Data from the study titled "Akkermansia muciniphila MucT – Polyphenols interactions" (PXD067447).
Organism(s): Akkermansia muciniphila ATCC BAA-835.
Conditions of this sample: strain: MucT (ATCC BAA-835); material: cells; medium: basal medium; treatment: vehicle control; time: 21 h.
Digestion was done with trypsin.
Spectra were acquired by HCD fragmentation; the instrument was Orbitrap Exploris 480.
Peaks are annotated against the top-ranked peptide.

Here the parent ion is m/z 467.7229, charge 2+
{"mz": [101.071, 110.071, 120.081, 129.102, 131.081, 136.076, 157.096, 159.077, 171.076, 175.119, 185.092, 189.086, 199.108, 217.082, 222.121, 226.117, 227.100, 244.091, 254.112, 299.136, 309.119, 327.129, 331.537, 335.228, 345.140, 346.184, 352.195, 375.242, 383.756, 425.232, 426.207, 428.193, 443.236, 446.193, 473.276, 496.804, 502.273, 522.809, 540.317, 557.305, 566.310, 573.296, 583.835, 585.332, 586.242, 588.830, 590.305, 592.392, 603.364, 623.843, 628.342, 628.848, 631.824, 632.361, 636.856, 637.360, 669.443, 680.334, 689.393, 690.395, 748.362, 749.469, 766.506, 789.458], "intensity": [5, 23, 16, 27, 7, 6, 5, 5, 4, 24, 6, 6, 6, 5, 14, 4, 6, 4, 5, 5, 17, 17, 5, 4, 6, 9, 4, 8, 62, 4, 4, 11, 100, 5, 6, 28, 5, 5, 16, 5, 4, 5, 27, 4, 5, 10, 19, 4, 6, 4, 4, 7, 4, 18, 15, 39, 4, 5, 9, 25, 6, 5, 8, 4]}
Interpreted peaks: 120.081 (imm F), 159.077 (a2), 175.119 (y1), 222.121 (y5(2+)), 244.091 (b3), 327.129 (b4-H2O), 345.140 (b4), 346.184 (y4), 426.207 (y5-NH3), 443.236 (y5), 590.305 (y6), 748.362 (y8)
Assignment: EGGTFPGGGR, secure, 99%
Modified residues: none
Monoisotopic mass: 933.4304 Da
Intensity explained: 30%
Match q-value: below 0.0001